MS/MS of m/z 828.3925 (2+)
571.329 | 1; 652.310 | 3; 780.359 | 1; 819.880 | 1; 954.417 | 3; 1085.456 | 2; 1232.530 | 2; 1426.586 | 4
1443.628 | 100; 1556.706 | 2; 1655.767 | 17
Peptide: VIPNFMC[Propionamide]QGGDFTR (confidence 75%)
Precursor neutral mass: 1654.770 Da
Explained peaks: y6 at 652.310; y8 at 954.417; y9 at 1085.456; y10 at 1232.530; y12 at 1443.628; y13 at 1556.706; b5 at 571.329; y12-NH3 at 1426.586; p-NH3++ at 819.880

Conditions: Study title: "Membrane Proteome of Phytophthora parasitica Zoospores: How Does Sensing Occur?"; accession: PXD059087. Organism: Phytophthora nicotianae. Experimental condition: material: zoospore flagella membrane fraction; time: zoospore stage; medium: V8 liquid medium, then 2% water agar for 7 days, zoospores released in water; extract: membrane-enriched (Mem-PER), SDS-PAGE gel band in-gel tryptic digest. For digestion, trypsin was used. The data come from timsTOF Pro.